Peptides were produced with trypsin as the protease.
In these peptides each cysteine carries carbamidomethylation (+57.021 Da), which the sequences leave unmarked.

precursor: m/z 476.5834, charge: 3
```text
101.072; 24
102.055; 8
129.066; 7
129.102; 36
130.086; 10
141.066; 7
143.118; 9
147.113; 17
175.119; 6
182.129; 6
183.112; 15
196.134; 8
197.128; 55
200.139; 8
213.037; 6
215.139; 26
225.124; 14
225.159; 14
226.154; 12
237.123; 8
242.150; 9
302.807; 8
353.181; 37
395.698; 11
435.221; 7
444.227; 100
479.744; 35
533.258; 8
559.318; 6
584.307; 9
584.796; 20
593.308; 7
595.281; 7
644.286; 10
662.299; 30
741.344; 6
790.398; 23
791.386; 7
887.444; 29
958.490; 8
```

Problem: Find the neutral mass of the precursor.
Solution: 1426.728 Da, from (m/z − 1.00728) × 3.

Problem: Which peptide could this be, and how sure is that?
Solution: ELQVAPKEEQEK
Reliability: 99%
Alternative assignments: none close

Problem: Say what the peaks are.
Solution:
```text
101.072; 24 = imm(Q)
102.055; 8 = a1
129.066; 7 = unknown
129.102; 36 = y1-H2O
130.086; 10 = y1-NH3
141.066; 7 = unknown
143.118; 9 = unknown
147.113; 17 = y1
175.119; 6 = unknown
182.129; 6 = unknown
183.112; 15 = unknown
196.134; 8 = unknown
197.128; 55 = unknown
200.139; 8 = unknown
213.037; 6 = unknown
215.139; 26 = a2
225.124; 14 = b2-H2O
225.159; 14 = unknown
226.154; 12 = internal PK
237.123; 8 = unknown
242.150; 9 = internal LQ
302.807; 8 = unknown
353.181; 37 = b3-H2O
395.698; 11 = y6++
435.221; 7 = y7-H2O++
444.227; 100 = y7++
479.744; 35 = y8++
533.258; 8 = y4
559.318; 6 = unknown
584.307; 9 = y10-H2O++
584.796; 20 = y10-NH3++
593.308; 7 = y10++
595.281; 7 = unknown
644.286; 10 = y5-H2O
662.299; 30 = y5
741.344; 6 = internal PKEEQE
790.398; 23 = y6
791.386; 7 = unknown
887.444; 29 = y7
958.490; 8 = y8
```

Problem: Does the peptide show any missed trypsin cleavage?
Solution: Yes; the enzyme missed 1, after K7.

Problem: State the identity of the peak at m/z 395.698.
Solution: m/z 395.698 is due to y6++, that is, the last 6 residues (KEEQEK), charge 2+.

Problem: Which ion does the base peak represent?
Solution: At m/z 444.227: y7++, corresponding to the last 7 residues (PKEEQEK), charge 2+.